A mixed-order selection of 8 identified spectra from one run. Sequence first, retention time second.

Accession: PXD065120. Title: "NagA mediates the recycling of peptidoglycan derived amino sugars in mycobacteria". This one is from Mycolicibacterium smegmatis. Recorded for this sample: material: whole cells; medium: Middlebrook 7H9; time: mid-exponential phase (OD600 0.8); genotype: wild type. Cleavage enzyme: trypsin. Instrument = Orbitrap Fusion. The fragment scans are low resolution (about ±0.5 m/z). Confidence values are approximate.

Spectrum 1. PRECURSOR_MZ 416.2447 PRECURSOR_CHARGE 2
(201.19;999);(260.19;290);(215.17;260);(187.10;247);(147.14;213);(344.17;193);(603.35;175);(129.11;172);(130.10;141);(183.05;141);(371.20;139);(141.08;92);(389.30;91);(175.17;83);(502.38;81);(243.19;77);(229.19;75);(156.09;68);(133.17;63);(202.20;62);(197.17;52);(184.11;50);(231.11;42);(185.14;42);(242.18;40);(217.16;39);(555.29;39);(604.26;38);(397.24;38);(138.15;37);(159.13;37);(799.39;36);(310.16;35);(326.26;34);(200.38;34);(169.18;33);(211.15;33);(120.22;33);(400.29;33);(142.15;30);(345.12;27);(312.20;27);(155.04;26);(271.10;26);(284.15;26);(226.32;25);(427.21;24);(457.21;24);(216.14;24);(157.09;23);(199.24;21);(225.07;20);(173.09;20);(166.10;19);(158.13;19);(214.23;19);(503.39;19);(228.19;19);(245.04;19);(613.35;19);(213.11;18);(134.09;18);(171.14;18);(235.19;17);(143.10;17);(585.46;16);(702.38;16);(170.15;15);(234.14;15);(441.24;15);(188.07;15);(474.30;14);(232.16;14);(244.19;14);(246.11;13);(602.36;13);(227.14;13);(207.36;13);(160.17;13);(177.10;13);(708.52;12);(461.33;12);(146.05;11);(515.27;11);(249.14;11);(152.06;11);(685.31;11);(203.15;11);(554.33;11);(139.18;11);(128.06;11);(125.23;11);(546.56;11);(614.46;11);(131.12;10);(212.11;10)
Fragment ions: 147.14 = y1 +K | 260.19 = y2 +L | 389.30 = y3 +E | 502.38 = y4 +L | 603.35 = y5 +T | 229.19 = b2 +DL | 129.11 = y1-H2O | 242.18 = y2-H2O | 371.20 = y3-H2O | 211.15 = b2-H2O | 312.20 = b3-H2O | 201.19 = a2 | 503.39 = y4 M+1 | 604.26 = y5 M+1
Best hit: DLTLELK (confidence 0.98)
Elution time: 59.5 minutes

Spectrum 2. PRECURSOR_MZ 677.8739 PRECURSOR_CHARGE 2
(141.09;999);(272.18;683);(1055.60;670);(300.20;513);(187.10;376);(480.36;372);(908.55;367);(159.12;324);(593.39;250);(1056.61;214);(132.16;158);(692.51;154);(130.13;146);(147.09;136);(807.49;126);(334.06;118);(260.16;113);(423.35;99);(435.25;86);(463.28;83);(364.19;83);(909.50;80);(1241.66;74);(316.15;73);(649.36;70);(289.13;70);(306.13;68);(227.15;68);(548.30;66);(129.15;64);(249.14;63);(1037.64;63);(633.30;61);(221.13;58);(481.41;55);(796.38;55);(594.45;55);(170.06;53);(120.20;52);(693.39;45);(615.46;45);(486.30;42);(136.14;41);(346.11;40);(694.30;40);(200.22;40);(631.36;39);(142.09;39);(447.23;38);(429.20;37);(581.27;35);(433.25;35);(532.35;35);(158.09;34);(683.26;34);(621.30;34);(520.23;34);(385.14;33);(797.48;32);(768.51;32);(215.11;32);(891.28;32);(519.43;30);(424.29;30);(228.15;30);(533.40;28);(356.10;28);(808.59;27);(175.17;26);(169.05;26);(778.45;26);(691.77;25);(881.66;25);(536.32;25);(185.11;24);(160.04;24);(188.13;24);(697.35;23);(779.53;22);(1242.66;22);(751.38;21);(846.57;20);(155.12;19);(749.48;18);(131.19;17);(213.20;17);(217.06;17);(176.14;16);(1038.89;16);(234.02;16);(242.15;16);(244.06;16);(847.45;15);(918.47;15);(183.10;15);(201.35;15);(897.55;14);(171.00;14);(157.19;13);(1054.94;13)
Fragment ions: 147.09 = y1 +K | 260.16 = y2 +L | 423.35 = y3 +Y | 480.36 = y4 +G | 593.39 = y5 +L | 692.51 = y6 +V | 807.49 = y7 +D | 908.55 = y8 +T | 1055.60 = y9 +F | 1241.66 = y10 +W | 300.20 = b2 +LW | 447.23 = b3 +F | 548.30 = b4 +T | 129.15 = y1-H2O | 130.13 = y1-NH3 | 463.28 = y4-NH3 | 1037.64 = y9-H2O | 429.20 = b3-H2O | 272.18 = a2 | 520.23 = a4 | 120.20 = F immonium | 136.14 = Y immonium | 159.12 = W immonium | 424.29 = y3 M+1 | 481.41 = y4 M+1 | 594.45 = y5 M+1 | 693.39 = y6 M+1 | 808.59 = y7 M+1 | 909.50 = y8 M+1 | 1056.61 = y9 M+1 | 1242.66 = y10 M+1
Best hit: LWFTDVLGYLK (confidence 0.99)
Elution time: 108.3 minutes

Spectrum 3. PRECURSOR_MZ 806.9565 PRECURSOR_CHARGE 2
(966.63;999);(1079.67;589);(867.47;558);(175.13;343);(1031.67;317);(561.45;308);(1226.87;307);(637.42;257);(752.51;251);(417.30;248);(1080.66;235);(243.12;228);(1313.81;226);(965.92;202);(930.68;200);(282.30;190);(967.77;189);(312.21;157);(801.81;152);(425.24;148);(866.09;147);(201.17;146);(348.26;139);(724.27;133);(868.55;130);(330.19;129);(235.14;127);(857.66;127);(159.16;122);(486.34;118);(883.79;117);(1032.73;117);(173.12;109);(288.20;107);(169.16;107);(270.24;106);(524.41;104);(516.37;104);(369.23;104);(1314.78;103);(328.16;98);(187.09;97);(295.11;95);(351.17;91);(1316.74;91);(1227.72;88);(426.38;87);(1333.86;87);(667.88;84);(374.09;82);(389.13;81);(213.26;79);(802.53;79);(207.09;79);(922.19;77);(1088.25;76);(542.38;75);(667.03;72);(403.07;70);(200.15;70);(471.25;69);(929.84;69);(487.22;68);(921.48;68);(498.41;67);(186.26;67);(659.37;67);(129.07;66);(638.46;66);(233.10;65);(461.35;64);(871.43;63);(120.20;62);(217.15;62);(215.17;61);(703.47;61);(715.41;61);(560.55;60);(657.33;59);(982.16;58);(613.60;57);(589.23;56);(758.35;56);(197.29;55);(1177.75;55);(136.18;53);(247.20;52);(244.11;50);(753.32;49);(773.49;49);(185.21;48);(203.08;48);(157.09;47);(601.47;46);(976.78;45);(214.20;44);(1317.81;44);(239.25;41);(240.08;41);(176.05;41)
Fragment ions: 175.13 = y1 +R | 312.21 = y2 +H | 425.24 = y3 +I | 524.41 = y4 +V | 637.42 = y5 +L | 752.51 = y6 +D | 867.47 = y7 +D | 966.63 = y8 +V | 1079.67 = y9 +L | 1226.87 = y10 +F | 1313.81 = y11 +S | 187.09 = b2 +VS | 157.09 = y1-H2O | 295.11 = y2-NH3 | 169.16 = b2-H2O | 282.30 = b3-H2O | 369.23 = b4-H2O | 516.37 = b5-H2O | 159.16 = a2 | 120.20 = F immonium | 638.46 = y5 M+1 | 753.32 = y6 M+1 | 868.55 = y7 M+1 | 967.77 = y8 M+1 | 1080.66 = y9 M+1 | 1227.72 = y10 M+1 | 1314.78 = y11 M+1
Best hit: VSLSFLVDDLVIHR (confidence 0.99)
Elution time: 102.4 minutes

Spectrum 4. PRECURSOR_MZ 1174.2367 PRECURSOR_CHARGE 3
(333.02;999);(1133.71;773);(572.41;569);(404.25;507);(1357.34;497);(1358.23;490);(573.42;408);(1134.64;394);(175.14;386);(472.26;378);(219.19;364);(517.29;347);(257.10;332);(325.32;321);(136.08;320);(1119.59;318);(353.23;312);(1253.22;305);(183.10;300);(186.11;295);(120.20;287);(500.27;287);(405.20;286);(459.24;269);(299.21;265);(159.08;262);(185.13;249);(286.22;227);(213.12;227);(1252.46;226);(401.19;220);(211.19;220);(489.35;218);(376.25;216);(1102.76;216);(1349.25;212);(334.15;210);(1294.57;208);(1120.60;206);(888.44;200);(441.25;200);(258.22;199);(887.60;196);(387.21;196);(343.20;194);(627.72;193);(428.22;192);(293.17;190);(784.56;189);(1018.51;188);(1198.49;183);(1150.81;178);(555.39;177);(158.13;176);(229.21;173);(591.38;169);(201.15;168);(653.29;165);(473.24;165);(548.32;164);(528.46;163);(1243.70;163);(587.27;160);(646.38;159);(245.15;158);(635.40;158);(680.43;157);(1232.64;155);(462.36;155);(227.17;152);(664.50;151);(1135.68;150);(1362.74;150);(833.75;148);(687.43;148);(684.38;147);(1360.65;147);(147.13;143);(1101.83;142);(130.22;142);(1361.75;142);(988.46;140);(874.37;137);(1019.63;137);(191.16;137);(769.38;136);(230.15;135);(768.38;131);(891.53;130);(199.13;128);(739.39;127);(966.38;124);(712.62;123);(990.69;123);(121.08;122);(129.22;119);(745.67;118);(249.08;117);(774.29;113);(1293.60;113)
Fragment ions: 175.14 = y1 +R | 459.24 = y5 | 572.41 = y6 +I | 687.43 = y7 +D | 887.60 = y9 +AE | 1018.51 = y10 +M | 1119.59 = y11 +T | 1232.64 = y12 +I | 1360.65 = y13 +Q | 219.19 = b2 +FA | 404.25 = b4 +NA | 517.29 = b5 +L | 680.43 = b6 +Y | 158.13 = y1-NH3 | 441.25 = y5-H2O | 555.39 = y6-NH3 | 201.15 = b2-H2O | 387.21 = b4-NH3 | 500.27 = b5-NH3 | 888.44 = b8-H2O | 191.16 = a2 | 376.25 = a4 | 489.35 = a5 | 1101.83 = y20 2+ or y29 3+ | 136.08 = Y immonium | 159.08 = W immonium | 1120.60 = y11 M+1 | 1361.75 = y13 M+1
Best hit: FANALYEPIWNNNYVDHVQITMAEDIGLGGR (confidence 0.99)
Elution time: 105.1 minutes

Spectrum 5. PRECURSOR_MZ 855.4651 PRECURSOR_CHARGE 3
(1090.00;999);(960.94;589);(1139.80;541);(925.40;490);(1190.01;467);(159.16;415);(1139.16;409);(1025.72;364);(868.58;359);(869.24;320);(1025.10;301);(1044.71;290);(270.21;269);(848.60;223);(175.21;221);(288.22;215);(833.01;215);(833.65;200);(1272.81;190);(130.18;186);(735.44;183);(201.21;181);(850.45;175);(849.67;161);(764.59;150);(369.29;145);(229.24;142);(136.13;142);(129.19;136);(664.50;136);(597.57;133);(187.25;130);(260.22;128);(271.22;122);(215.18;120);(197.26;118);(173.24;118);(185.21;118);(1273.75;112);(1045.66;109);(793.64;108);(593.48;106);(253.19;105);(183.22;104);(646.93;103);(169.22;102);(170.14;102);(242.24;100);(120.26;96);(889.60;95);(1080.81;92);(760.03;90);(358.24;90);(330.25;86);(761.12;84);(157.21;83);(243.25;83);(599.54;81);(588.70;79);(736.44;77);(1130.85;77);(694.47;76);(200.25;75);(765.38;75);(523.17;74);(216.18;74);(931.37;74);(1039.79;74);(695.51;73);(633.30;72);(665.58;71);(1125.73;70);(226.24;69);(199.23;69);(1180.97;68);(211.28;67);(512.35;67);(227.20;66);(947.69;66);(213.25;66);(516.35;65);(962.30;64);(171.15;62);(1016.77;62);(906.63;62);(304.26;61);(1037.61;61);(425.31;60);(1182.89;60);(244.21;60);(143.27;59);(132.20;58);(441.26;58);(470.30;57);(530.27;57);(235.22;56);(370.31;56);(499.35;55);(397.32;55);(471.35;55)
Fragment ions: 175.21 = y1 +R | 197.26 = y3 2+ +FA | 593.48 = y5 +SL | 664.50 = y6 +A | 735.44 = y7 +A | 848.60 = y8 +I | 947.69 = y9 +V | 1044.71 = y10 +P | 1272.81 = y12 +PM | 764.59 = y14 2+ +RV | 833.01 = y15 2+ +H | 868.58 = y16 2+ +A | 925.40 = y17 2+ +I | 960.94 = y18 2+ +A | 1025.10 = y19 2+ +E | 1090.00 = y20 2+ +E | 1139.16 = y21 2+ +V | 760.03 = y21 3+ | 1190.01 = y22 2+ +T | 793.64 = y22 3+ | 288.22 = b2 +WT | 516.35 = b4 +VE | 1037.61 = b9 | 597.57 = b10 2+ +R | 646.93 = b11 2+ +V | 157.21 = y1-H2O | 229.24 = y2-NH3 | 1080.81 = y20-H2O 2+ | 270.21 = b2-H2O | 369.29 = b3-H2O | 906.63 = b16-H2O 2+ | 260.22 = a2 | 120.26 = F immonium | 159.16 = W immonium | 665.58 = y6 M+1 | 736.44 = y7 M+1 | 1045.66 = y10 M+1 | 1273.75 = y12 M+1
Best hit: WTVEEAIAHRVPMPVIAASLFAR (confidence 0.99)
Elution time: 103.0 minutes

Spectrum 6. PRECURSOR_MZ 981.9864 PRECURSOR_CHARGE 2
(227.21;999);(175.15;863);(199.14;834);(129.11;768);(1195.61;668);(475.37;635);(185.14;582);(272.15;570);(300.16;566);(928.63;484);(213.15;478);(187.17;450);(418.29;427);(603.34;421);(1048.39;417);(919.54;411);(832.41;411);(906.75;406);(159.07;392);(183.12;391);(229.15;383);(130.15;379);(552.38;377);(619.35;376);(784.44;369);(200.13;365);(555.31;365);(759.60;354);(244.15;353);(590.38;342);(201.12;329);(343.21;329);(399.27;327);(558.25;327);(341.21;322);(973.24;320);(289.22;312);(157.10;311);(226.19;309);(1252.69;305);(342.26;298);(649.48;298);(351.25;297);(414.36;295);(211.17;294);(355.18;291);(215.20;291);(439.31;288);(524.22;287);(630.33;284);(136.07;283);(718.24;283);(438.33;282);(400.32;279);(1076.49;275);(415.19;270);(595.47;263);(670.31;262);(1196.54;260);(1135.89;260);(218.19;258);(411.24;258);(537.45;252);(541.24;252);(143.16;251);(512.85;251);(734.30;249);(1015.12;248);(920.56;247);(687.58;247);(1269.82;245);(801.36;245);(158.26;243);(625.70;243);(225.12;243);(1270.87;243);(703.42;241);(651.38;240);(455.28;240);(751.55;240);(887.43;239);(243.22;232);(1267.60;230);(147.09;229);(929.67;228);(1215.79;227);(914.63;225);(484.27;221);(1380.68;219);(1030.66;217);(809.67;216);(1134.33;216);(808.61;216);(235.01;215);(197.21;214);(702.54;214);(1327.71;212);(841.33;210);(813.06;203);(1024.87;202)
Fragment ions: 147.09 = y1 +K | 218.19 = y2 +A | 289.22 = y3 +A | 475.37 = y5 +AD | 590.38 = y6 +D | 703.42 = y7 +I | 832.41 = y8 +E | 919.54 = y9 +S | 1048.39 = y10 +E | 1195.61 = y11 +F | 227.21 = b2 +IL | 455.28 = b4 +VE | 129.11 = y1-H2O | 552.38 = b5-NH3 | 199.14 = a2 | 973.24 = precursor-H2O 2+ | 920.56 = y9 M+1 | 1196.54 = y11 M+1
Best hit: ILVENAQFESEIDADAAK (confidence 0.99)
Elution time: 73.7 minutes

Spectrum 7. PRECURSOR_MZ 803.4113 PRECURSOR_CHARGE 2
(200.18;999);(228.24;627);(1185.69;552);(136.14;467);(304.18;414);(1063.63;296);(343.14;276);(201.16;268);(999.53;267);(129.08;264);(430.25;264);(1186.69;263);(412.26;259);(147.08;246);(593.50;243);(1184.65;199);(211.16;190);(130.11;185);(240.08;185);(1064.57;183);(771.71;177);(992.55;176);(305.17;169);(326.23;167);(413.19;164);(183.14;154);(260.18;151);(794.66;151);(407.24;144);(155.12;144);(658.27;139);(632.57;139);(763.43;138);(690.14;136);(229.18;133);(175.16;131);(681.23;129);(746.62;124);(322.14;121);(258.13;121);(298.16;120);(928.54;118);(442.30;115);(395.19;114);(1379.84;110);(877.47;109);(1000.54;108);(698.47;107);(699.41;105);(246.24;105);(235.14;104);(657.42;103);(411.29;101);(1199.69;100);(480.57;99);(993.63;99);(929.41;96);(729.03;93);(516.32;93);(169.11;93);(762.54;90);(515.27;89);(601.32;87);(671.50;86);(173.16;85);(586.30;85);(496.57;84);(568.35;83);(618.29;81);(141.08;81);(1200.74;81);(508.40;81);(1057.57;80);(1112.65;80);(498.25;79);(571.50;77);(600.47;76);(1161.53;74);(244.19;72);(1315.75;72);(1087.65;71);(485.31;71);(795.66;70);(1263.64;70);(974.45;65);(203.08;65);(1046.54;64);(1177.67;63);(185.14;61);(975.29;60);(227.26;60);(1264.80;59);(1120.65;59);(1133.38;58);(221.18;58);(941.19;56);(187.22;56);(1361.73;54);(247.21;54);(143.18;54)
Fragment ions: 147.08 = y1 +K | 260.18 = y2 +L | 407.24 = y3 +M[Oxidation] | 762.54 = y6 +QKV | 877.47 = y7 +D | 992.55 = y8 +D | 1063.63 = y9 +A | 1263.64 = y11 +SL | 632.57 = y11 2+ | 690.14 = y12 2+ +D | 746.62 = y13 2+ +L | 228.24 = b2 +NL | 343.14 = b3 +D | 430.25 = b4 +S | 1199.69 = b11 | 600.47 = b11 2+ | 129.08 = y1-H2O | 974.45 = y8-H2O | 1046.54 = y9-NH3 | 1361.73 = y12-NH3 | 211.16 = b2-NH3 | 326.23 = b3-NH3 | 412.26 = b4-H2O | 200.18 = a2 | 515.27 = a5 | 586.30 = a6 | 794.66 = precursor-H2O 2+ | 993.63 = y8 M+1 | 1064.57 = y9 M+1 | 1200.74 = b11 M+1 | 1264.80 = y11 M+1
Best hit: NLDSLADDQKVM[Oxidation]LK (confidence 0.99)
Elution time: 42.7 minutes

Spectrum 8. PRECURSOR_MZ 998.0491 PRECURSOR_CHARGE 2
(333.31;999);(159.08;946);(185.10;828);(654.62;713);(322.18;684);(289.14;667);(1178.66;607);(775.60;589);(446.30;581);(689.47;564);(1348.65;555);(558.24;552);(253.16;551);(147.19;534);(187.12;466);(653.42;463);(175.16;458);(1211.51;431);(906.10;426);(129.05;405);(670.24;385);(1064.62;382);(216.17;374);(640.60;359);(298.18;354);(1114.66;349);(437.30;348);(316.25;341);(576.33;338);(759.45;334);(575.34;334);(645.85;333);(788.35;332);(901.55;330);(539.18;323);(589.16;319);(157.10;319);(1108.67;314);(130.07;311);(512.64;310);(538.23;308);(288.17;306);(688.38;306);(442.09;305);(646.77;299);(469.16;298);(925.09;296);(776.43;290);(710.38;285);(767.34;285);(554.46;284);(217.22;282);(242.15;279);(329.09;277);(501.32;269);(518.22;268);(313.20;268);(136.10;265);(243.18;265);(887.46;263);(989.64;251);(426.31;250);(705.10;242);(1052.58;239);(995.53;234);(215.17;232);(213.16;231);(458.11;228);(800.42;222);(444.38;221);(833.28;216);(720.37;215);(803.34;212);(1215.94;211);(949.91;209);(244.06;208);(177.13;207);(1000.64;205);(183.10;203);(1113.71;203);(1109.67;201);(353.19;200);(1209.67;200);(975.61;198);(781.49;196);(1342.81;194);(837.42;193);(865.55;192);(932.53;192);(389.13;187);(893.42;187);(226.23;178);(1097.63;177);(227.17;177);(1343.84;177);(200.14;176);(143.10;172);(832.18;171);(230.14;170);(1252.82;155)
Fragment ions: 147.19 = y1 +K | 333.31 = y2 +W | 446.30 = y3 +L | 575.34 = y4 +E | 688.38 = y5 +I | 759.45 = y6 +A | 887.46 = y7 +Q | 1000.64 = y8 +L | 1113.71 = y9 +I | 1342.81 = y11 +KT | 837.42 = y14 2+ +DTD | 906.10 = y15 2+ +H | 185.10 = b2 +LA | 322.18 = b3 +H | 437.30 = b4 +D | 538.23 = b5 +T | 653.42 = b6 +D | 781.49 = b7 +K | 995.53 = b9 +TI | 1108.67 = b10 +L | 832.18 = b15 2+ | 129.05 = y1-H2O | 157.10 = a2 | 159.08 = W immonium | 1109.67 = b10 M+1 | 1343.84 = y11 M+1
Best hit: LAHDTDKTILQAIELWK (confidence 0.99)
Elution time: 86.2 minutes